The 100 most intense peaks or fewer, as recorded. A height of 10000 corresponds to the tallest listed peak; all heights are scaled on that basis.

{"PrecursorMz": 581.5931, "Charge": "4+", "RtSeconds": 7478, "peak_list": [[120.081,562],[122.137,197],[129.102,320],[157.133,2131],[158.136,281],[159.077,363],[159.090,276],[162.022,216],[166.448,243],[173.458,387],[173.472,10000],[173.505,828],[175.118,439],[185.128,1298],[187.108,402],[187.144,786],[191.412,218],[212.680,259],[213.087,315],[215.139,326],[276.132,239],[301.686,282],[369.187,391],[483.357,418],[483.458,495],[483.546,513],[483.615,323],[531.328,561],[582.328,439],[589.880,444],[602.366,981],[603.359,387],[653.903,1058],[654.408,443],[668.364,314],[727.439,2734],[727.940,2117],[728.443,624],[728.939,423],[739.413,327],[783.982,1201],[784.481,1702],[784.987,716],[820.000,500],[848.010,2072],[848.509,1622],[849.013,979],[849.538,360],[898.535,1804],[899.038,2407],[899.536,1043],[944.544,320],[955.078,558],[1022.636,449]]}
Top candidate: ALETLTGALFQRPPLIAAVK[Carboxymethyl]R
Estimated probability: 0.70
Could also be: something else (prob. 0.30)
Observed mass: 2322.343 Da
Assigned peaks: 175.118 (y1+) | 531.328 (y4+) | 602.366 (y5+) | 301.686 (y5++) | 1022.636 (y9+) | 589.880 (y10++) | 653.903 (y11++) | 727.439 (y12++) | 783.982 (y13++) | 848.010 (y15++) | 898.535 (y16++) | 955.078 (y17++) | 185.128 (b2+) | 668.364 (b7-H2O+) | 739.413 (b14-H2O++) | 157.133 (a2+) | 159.077 (TG internal) | 187.144 (TL-CO internal) | 215.139 (TL internal) | 120.081 (imm(F)) | 158.136 (a2+ 13C) | 654.408 (y11++ 13C) | 727.940 (y12++ 13C) | 728.443 (y12++ 13C2) | 728.939 (y12++ 13C3) | 784.481 (y13++ 13C) | 784.987 (y13++ 13C2) | 848.509 (y15++ 13C) | 849.013 (y15++ 13C2) | 899.038 (y16++ 13C) | 899.536 (y16++ 13C2)

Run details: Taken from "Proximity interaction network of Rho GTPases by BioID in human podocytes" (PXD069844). Source species: Homo sapiens. The sample: material: immortalized podocytes, streptavidin pulldown. The peptides result from digestion with trypsin. The mass spectrometer was Orbitrap Fusion.